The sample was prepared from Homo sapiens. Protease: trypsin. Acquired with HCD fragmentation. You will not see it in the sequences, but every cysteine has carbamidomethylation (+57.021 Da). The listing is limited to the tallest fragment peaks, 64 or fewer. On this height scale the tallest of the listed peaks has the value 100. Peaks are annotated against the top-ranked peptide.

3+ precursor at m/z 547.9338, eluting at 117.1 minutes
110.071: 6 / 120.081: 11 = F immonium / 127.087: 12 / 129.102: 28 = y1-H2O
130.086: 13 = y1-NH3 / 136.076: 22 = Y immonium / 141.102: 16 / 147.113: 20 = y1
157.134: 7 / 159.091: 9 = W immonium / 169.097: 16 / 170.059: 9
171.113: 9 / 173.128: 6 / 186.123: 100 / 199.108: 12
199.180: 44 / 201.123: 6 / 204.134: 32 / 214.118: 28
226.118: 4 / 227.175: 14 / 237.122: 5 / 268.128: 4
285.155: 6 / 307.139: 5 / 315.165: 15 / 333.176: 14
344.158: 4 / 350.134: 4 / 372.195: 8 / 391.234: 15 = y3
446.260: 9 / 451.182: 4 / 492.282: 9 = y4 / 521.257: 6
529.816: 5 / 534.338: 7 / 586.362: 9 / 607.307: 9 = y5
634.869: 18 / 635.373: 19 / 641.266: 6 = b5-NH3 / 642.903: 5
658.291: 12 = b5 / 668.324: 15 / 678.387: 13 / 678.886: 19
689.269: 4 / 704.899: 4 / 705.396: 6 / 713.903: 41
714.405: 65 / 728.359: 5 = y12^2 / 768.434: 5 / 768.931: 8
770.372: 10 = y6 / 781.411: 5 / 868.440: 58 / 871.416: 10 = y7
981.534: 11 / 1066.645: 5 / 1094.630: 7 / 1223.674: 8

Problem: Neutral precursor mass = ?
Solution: Using (m/z − 1.00728) × 3, the mass is 1640.780 Da.

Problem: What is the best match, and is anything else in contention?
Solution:
#1 WGREEITYDTPFK [0.99]
Further peaks fit a co-eluting peptide: IISIFSGTEK, charge 2, m/z 547.81; its peaks: b2 227.18, y5 521.26, y6 668.32, y7 781.41, y8 868.44